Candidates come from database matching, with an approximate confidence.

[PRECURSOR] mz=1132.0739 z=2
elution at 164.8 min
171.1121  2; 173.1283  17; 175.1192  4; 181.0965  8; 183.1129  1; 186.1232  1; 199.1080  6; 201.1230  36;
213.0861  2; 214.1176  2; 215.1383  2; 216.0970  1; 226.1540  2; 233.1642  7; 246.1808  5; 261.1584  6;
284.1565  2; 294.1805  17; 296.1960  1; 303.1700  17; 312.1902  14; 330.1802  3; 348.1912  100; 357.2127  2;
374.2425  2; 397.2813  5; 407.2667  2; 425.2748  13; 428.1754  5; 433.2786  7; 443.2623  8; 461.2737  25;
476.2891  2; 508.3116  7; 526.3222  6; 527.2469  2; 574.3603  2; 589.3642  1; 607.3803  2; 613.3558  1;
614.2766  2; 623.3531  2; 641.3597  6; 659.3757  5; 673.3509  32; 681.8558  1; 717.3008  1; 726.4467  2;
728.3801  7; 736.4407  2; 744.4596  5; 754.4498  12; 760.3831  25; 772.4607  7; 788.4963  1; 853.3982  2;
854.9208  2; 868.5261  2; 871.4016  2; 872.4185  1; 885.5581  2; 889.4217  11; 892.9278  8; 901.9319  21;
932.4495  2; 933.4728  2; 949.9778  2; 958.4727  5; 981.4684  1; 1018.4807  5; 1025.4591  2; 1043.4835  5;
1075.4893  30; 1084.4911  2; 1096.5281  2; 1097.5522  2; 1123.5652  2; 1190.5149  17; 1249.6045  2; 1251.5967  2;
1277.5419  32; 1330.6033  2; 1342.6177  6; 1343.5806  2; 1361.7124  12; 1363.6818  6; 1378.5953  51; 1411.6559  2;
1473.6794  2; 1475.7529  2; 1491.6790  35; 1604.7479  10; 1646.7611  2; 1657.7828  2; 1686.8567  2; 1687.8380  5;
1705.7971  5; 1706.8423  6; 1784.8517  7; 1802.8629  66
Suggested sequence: SLFLPTLLTSDGEESPDSQVK, very strong, 99%
Modified residues: none
Molecular formula: C99H159N23O37
Source protein: Nucleolar pre-ribosomal-associated protein 1 (URB1, O60287)
Organism: Homo sapiens
Measured neutral mass: 2262.133 Da
Peaks accounted for: 348.1912 b3, 1802.8629 b17, 1378.5953 y13, 201.1230 b2, 1491.6790 y14, 1277.5419 y12, 673.3509 y6, 1075.4893 y10, 760.3831 y7, 461.2737 b4, 901.9319 y17(2+), 173.1283 a2, 1190.5149 y11, 294.1805 LPT-H2O internal, 312.1902 LPT internal, 425.2748 LPTL internal, 754.4498 b7-H2O, 889.4217 y8, 1604.7479 y15, 443.2623 b4-H2O, 181.0965 PT-H2O internal, 892.9278 y17-H2O(2+), 433.2786 a4, 1784.8517 b17-H2O, 233.1642 LF-CO internal, 772.4607 b7, 526.3222 PTLLT internal, 199.1080 PT internal, 261.1584 LF internal, 641.3597 b6-H2O, 1705.7971 y16, 958.4727 y18(2+), 1018.4807 y9, 1687.8380 b16, 428.1754 PDSQ internal, 659.3757 b6, 744.4596 a7, 246.1808 y2, 330.1802 b3-H2O, 1473.6794 y14-H2O, 357.2127 y3-NH3, 853.3982 y16(2+), 527.2469 PDSQV internal, 1123.5652 p-NH3(2+), 171.1121 PT-CO internal, 215.1383 TL internal, 213.0861 PD internal, 374.2425 y3, 613.3558 PTLLTS internal, 216.0970 SQ internal, 183.1129 b2-H2O

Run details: The sample analysed here came from Homo sapiens. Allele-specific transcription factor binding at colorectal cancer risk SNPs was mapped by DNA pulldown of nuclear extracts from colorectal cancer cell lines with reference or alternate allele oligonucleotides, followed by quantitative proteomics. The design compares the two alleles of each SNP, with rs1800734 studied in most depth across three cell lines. The sample: strain: LoVo. Fragmentation technique: HCD.